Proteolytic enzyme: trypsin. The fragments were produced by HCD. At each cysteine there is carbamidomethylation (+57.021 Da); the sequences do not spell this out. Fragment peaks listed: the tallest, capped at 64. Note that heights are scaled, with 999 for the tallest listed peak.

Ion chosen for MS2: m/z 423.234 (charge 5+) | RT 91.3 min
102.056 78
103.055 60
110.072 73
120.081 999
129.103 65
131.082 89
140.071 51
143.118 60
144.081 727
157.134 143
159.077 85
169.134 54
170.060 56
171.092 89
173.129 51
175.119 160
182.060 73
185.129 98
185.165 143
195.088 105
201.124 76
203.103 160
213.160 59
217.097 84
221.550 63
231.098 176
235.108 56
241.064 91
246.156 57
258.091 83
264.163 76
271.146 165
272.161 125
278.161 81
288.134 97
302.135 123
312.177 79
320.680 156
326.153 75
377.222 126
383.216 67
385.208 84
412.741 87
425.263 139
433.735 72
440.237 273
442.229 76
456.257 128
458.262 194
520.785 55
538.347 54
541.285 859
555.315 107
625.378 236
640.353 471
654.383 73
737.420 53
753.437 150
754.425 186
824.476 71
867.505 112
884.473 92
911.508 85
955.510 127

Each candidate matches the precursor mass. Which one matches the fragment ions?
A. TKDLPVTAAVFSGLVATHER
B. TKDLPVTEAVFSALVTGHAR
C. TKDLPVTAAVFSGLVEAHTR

B. Match counts for b and y ions: 5 for A, 20 for B and 5 for C.

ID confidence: firm
Identified fragments: imm E (102.056), imm H (110.072), imm F (120.081), internal SA-CO (131.082), internal AL-CO (157.134), internal SA (159.077), internal VT-CO (173.129), y1 (175.119), internal AL (185.129), internal LV-CO (185.165), internal GH (195.088), internal VT (201.124), internal TE-CO (203.103), internal LV (213.160), internal FS-H2O (217.097), internal TE (231.098), internal FS (235.108), y2 (246.156), y5++ (271.146), internal SAL (272.161), b5++ (278.161), internal TEA (302.135), y6++ (320.680), y7++ (377.222), y3 (383.216), y8++ (412.741), b8-H2O++ (433.735), y4 (440.237), y9++ (456.257), b4 (458.262), y10-H2O++ (520.785), y5 (541.285), b5 (555.315), y6 (640.353), b6 (654.383), b7-H2O (737.420), y7 (753.437), y8 (824.476), b8 (884.473), y9 (911.508), b9 (955.510)